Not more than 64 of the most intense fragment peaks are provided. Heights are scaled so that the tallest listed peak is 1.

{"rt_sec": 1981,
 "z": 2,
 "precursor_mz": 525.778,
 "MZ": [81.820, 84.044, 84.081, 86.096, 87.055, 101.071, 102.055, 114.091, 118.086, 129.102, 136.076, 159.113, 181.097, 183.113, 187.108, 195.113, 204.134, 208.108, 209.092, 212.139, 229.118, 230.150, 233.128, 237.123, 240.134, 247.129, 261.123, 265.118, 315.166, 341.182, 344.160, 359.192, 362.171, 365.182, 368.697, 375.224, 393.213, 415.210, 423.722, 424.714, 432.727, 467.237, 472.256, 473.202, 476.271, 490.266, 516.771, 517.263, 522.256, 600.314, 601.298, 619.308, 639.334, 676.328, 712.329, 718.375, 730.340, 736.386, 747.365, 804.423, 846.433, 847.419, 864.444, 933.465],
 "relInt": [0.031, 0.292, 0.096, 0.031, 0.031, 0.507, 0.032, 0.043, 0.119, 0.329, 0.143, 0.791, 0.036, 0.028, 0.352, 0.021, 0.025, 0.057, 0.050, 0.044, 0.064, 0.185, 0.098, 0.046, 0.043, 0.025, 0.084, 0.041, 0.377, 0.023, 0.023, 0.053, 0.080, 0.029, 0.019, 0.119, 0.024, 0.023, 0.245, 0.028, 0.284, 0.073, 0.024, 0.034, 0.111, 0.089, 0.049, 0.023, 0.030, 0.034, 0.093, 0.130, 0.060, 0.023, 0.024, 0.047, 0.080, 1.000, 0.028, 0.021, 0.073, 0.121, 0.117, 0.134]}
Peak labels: y1 118.086 | y2 247.129 | y3 375.224 | y4 476.271 | y5 639.334 | y6 736.386 | y6^2 368.697 | y7 864.444 | y7^2 432.727 | b2 187.108 | b3 315.166 | b6 676.328 | b7 804.423 | b8 933.465 | b8^2 467.237 | y2-18 229.118 | y6-18 718.375 | y7-18 846.433 | y7-17 847.419 | y7-18^2 423.722 | a2 159.113 | p-18^2 516.771 | p-17^2 517.263 | TK-18 internal 212.139 | TK internal 230.150 | PY-28 internal 233.128 | YT-28 internal 237.123 | PY internal 261.123 | YT internal 265.118 | TKE-18 internal 341.182 | PYT-18 internal 344.160 | TKE internal 359.192 | PYT internal 362.171 | YTK internal 393.213 | PYTK internal 490.266 | YTKE internal 522.256 | PYTKE internal 619.308 | imm E-18 84.044 | imm K-17 84.081 | imm Q 101.071 | imm E 102.055 | imm Y 136.076
Sequence: SVQPYTKEV
Posterior probability: 99%
Modifications: none
Chemical formula: C47H75N11O16
Theoretical neutral mass: 1049.5393 Da
Matched intensity: 85%
Bonds covered: 7 of 8
Species: Homo sapiens
Precursor neutral mass: 1049.541 Da
Stretches of unproven order: S1-V2

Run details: Derived from Homo sapiens. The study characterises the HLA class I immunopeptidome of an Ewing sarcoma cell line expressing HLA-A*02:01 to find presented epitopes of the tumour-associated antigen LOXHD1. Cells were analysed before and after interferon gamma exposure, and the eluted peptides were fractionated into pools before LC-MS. Sample conditions: run type: fraction series; strain: SK-N-MC expressing HLA-A*02:01; material: cells; health: Ewing sarcoma; treatment: interferon gamma; dose: 100 IU/mL; time: 24 h; extract: HLA class I peptides (bb7.2 immunoprecipitation); fraction: 1. No protease digestion was performed before the peptides were measured. MS instrument: Orbitrap Fusion | fragmentation: HCD.